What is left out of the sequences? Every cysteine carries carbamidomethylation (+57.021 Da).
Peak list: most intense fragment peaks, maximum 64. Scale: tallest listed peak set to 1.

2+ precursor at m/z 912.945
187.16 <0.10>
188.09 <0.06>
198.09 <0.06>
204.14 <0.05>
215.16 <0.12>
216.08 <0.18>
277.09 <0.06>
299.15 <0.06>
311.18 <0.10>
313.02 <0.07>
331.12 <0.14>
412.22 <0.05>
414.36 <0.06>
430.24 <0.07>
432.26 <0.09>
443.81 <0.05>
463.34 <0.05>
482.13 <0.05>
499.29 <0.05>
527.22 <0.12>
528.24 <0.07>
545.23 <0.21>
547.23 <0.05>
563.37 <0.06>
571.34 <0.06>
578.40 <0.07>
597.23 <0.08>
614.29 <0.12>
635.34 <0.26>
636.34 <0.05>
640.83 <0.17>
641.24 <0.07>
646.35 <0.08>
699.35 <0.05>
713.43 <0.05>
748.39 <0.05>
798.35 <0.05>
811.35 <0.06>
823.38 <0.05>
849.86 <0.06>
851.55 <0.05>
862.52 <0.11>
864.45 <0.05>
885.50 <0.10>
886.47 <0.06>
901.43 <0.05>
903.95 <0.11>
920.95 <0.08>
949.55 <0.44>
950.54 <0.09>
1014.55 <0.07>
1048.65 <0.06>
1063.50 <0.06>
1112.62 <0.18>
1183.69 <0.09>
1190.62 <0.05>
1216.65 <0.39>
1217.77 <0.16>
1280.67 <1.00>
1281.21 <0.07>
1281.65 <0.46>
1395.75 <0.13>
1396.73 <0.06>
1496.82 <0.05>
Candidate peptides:
- ITNTDPAYSNIGGM(ox)GVAK (0.99)
Calculated mass: 1823.8724 Da
Explained intensity: 53%
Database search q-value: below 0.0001
Protein: Phosphoglycerate mutase (Nmar_0537, A9A220)
Observed mass: 1823.875 Da
Residues whose order the peaks leave open: I1-T2, G13-K18
Peak assignments:
187.16 <0.10> = a_2
188.09 <0.06> = none
198.09 <0.06> = none
204.14 <0.05> = none
215.16 <0.12> = b_2
216.08 <0.18> = none
277.09 <0.06> = none
299.15 <0.06> = none
311.18 <0.10> = b_3-H2O
313.02 <0.07> = none
331.12 <0.14> = none
412.22 <0.05> = b_4-H2O
414.36 <0.06> = none
430.24 <0.07> = b_4
432.26 <0.09> = none
443.81 <0.05> = none
463.34 <0.05> = none
482.13 <0.05> = none
499.29 <0.05> = none
527.22 <0.12> = b_5-H2O
528.24 <0.07> = none
545.23 <0.21> = b_5
547.23 <0.05> = none
563.37 <0.06> = none
571.34 <0.06> = none
578.40 <0.07> = y_6
597.23 <0.08> = none
614.29 <0.12> = a_6
635.34 <0.26> = y_7
636.34 <0.05> = y_7 M+1
640.83 <0.17> = y_13++
641.24 <0.07> = none
646.35 <0.08> = none
699.35 <0.05> = none
713.43 <0.05> = b_7
748.39 <0.05> = y_8
798.35 <0.05> = none
811.35 <0.06> = none
823.38 <0.05> = none
849.86 <0.06> = none
851.55 <0.05> = none
862.52 <0.11> = y_9
864.45 <0.05> = none
885.50 <0.10> = none
886.47 <0.06> = none
901.43 <0.05> = none
903.95 <0.11> = precursor-H2O++
920.95 <0.08> = none
949.55 <0.44> = y_10
950.54 <0.09> = y_10 M+1
1014.55 <0.07> = none
1048.65 <0.06> = none
1063.50 <0.06> = none
1112.62 <0.18> = y_11
1183.69 <0.09> = y_12
1190.62 <0.05> = b_11
1216.65 <0.39> = none
1217.77 <0.16> = none
1280.67 <1.00> = y_13
1281.21 <0.07> = none
1281.65 <0.46> = none
1395.75 <0.13> = y_14
1396.73 <0.06> = y_14 M+1
1496.82 <0.05> = y_15

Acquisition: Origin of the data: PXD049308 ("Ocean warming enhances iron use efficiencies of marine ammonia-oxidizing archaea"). The sample analysed here came from Nitrosopumilus maritimus SCM1. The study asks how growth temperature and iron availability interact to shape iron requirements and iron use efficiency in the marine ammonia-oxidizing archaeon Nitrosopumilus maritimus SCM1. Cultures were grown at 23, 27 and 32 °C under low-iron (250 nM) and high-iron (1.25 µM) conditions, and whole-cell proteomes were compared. Conditions of this sample: strain: SCM1; material: whole cells; medium: trace metal clean medium with 1 mM ammonia. Protease for the digest: trypsin. The mass spectrometer used for acquisition was Orbitrap Fusion. MS2 resolution: low (0.5 m/z tolerance).